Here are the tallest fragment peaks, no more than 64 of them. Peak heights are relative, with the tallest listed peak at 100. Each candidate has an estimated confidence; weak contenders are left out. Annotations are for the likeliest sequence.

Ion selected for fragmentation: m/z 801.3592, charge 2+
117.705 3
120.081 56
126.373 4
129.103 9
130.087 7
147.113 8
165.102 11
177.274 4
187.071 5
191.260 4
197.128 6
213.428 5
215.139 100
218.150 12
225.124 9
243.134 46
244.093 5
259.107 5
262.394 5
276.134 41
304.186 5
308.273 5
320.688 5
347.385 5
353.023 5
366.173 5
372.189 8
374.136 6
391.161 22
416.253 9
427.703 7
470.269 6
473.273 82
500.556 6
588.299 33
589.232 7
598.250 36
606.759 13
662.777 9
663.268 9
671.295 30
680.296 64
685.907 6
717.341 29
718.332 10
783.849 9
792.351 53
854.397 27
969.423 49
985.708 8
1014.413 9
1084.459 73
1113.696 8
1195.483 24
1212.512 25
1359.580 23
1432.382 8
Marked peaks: 147.11 is y1, 218.15 is y2, 416.25 is y4, 473.27 is y5, 588.30 is y6, 717.34 is y7, 854.40 is y8, 427.70 is y8 2+, 969.42 is y9, 1084.46 is y10, 1212.51 is y11, 606.76 is y11 2+, 1359.58 is y12, 680.30 is y12 2+, 243.13 is b2, 1014.41 is b8, 129.10 is y1-H2O, 130.09 is y1-NH3, 1195.48 is y11-NH3, 598.25 is y11-NH3 2+, 671.30 is y12-H2O 2+, 225.12 is b2-H2O, 372.19 is b3-H2O, 215.14 is a2, 792.35 is precursor-H2O 2+, 244.09 is int. QD, 276.13 is int. FQ, 391.16 is int. FQD, 120.08 is Imm-F
ID: EIFQDN[Deamidated]HEDGPTAK
Confidence: secure, 99%
Modifications: deamidation on N6
Chemical formula: C68H100N18O27
Error: +2.1 ppm
Share of listed intensity explained: 84%
Taxon: Homo sapiens
Order not shown by the fragments: E1-I2, P11-T12

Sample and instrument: Sampled organism(s): Homo sapiens. The sample: material: peripheral blood mononuclear cell nuclear extract; treatment: none (nuclear proteome); extract: nuclear extract, FASP digest; method: label-free, SAX fractionation; fraction: SAX pH 4. Fragmentation mode: HCD.